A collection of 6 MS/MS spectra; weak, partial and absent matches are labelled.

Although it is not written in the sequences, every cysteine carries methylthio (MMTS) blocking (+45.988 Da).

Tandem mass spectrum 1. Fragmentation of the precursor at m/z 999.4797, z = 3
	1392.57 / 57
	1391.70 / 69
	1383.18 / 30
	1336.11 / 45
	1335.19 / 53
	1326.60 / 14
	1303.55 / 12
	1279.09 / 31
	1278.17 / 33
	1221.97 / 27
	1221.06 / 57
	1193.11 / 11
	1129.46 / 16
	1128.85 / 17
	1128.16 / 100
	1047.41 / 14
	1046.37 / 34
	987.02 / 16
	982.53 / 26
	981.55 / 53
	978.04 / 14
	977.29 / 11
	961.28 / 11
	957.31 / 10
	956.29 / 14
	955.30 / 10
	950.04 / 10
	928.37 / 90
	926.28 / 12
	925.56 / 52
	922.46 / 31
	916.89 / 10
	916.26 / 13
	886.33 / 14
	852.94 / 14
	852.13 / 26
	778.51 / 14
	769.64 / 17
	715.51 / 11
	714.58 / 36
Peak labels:
- y9+, 886.33
- y15++, 714.58
- y16++, 778.51
- y17++, 852.13
- y18++, 925.56
- y21++, 1128.16
- y23++, 1221.06
- y24++, 1278.17
- y25++, 1335.19
- y26++, 1391.70
- y26+++, 928.37
- y27+++, 961.28
- b17++ or y27-H2O+++, 955.30
- y20++ or b19-H2O++, 1046.37
Potential peptides:
#1 IVLNNGEYEIFM(+15.99)QPASSQAGLHSSNSGK picked at isotope +2 0.70
#2 IVLNN(+0.98)GEYEIFM(+15.99)QPASSQAGLHSSNSGK picked at isotope +1 0.15
#3 IVLN(+0.98)NGEYEIFM(+15.99)QPASSQAGLHSSNSGK picked at isotope +1 0.05

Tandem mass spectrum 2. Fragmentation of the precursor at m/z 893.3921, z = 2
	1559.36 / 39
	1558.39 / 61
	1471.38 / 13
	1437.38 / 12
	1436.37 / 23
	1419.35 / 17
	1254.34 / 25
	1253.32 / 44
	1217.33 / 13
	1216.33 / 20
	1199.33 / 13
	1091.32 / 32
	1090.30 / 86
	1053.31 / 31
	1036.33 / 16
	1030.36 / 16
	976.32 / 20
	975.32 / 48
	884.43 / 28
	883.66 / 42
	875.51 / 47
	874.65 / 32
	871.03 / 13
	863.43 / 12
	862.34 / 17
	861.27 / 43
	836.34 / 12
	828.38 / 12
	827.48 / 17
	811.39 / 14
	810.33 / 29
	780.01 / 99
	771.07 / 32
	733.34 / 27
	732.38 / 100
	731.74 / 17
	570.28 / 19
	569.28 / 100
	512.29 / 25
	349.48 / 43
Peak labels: no assignments
Potential peptides: no confident match

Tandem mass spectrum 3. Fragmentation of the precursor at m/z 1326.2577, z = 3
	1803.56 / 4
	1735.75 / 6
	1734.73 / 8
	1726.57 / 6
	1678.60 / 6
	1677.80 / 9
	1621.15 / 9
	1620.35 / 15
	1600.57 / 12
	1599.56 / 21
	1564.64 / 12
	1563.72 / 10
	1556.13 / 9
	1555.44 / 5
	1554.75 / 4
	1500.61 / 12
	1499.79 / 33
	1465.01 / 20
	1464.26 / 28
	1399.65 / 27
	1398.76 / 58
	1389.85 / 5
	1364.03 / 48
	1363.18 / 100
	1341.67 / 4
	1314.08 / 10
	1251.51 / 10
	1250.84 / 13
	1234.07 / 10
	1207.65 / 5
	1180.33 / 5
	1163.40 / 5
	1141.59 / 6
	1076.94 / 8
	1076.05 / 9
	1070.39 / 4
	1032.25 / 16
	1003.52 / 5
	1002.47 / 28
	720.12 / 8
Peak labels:
- y10+, 1070.39
- y15+, 1599.56
- y19++, 1002.47
- y20++, 1076.05
- y21++, 1141.59
- y23++, 1250.84
- y25++, 1363.18
- y26++, 1398.76
- y27++, 1464.26
- y28++, 1499.79
- y30++, 1620.35
- y32++, 1734.73
- b11+, 1251.51
- y26-H2O++, 1389.85
- y29-H2O++, 1554.75
- b6-NH3+, 720.12
- b10-NH3+, 1163.40
- b14+ or y29++, 1563.72
- y15+ 13C, 1600.57
Potential peptides:
#1 QSYENDLQAMAPQSMMFPGLHPVAMMATSGMSYTPR picked at isotope +1 0.65
#2 Q(+0.98)SYENDLQAMAPQSMMFPGLHPVAMMATSGMSYTPR 0.10
#3 QSYEN(+0.98)DLQAMAPQSMMFPGLHPVAMMATSGMSYTPR 0.10

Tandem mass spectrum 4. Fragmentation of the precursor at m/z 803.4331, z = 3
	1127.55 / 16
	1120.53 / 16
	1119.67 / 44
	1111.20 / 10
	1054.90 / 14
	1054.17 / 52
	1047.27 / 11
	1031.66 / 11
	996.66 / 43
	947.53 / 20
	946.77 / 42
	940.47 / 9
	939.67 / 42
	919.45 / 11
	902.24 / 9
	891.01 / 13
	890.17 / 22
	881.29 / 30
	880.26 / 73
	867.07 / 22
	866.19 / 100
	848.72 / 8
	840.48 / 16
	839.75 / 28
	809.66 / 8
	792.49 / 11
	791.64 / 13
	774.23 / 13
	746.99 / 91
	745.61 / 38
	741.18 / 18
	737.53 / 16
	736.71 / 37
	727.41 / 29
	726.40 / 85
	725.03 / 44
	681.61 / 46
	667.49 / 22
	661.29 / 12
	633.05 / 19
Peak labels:
- y12++, 633.05
- y13++, 681.61
- y14++, 745.61
- y15++, 809.66
- y16++, 866.19
- y17++, 939.67
- y18++, 996.66
- y19++, 1054.17
- y20++, 1119.67
- y20+++, 746.99
- b8+, 919.45
- b19++, 1031.66
- b6-NH3+, 661.29
- y11+ or b10-NH3+, 1127.55
Potential peptides:
#1 AVMDNFLQQPHPVLASTVIAEK 0.99
PTMs: none | Formula: C108H174N28O32S | Termini: one end was not made by the enzyme

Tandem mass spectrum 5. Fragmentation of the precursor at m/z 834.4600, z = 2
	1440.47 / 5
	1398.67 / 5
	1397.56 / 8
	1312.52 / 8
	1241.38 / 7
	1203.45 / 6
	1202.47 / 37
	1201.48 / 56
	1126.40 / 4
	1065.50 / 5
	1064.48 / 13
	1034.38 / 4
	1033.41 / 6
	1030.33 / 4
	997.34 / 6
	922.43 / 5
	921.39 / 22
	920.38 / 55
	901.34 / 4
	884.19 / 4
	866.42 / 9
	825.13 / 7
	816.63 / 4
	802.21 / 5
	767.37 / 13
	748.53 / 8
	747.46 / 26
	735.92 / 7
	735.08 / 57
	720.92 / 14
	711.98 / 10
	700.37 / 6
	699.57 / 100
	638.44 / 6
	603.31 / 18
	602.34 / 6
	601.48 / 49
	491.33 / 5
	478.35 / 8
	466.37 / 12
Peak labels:
- y5+, 603.31
- y8+, 920.38
- y9+, 1033.41
- y11+, 1201.48
- y11++, 601.48
- y13+, 1397.56
- y13++, 699.57
- y14++, 735.08
- b5+, 466.37
- b8+, 747.46
- b10+, 901.34
- b11+, 1064.48
- b8+ 13C, 748.53
- y8+ 13C, 921.39
- y9+ 13C, 1034.38
- b11+ 13C, 1065.50
- y11+ 13C, 1202.47
- y13+ 13C, 1398.67
Potential peptides:
#1 VVAPVPALPGYPYAPR picked at isotope +1 0.40

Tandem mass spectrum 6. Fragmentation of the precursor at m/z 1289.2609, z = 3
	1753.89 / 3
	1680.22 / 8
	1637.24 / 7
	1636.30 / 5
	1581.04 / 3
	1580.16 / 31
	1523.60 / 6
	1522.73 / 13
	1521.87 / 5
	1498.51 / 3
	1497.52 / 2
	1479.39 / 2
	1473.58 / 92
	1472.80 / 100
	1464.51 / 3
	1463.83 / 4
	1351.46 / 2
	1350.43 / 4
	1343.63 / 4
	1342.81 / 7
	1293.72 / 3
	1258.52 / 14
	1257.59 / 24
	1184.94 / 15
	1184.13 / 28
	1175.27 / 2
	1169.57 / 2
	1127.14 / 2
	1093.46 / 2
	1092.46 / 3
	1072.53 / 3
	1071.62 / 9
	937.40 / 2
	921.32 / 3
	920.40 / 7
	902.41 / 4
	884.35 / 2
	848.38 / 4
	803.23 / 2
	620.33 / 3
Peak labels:
- y5+, 620.33
- y7+, 848.38
- y9+, 1092.46
- y18++, 1071.62
- y20++, 1184.13
- y21++, 1257.59
- y23++, 1342.81
- y25++, 1472.80
- y27++, 1580.16
- y28++, 1636.30
- b9+, 920.40
- b13+, 1350.43
- b14+, 1497.52
- y25-H2O++, 1463.83
- b8-H2O+, 803.23
- b9-H2O+, 902.41
- b30++ or y29++, 1680.22
- b9+ 13C, 921.32
- y9+ 13C, 1093.46
- b13+ 13C, 1351.46
Potential peptides:
#1 AGDDFSIDVPYVAFPQPTASWFMNDMILDDSDKR picked at isotope +2 0.60
#2 AGDDFSIDVPYVAFPQPTASWFMN(+0.98)DMILDDSDKR picked at isotope +1 0.25
From protein: non-specific serine/threonine protein kinase (BEMITA_LOCUS13833, A0A9P0AP93) | Protein positions: 6277-6310 | Species: Bemisia tabaci

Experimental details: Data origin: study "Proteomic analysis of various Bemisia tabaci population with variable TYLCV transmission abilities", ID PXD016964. This sample is of Bemisia tabaci origin. Sample details: material: whole adult insects; medium: cotton seedlings. Digestion of the proteins employed trypsin. What were the spectra measured on? LTQ Orbitrap Velos. Fragments were measured at unit resolution, so match them within 0.5 m/z.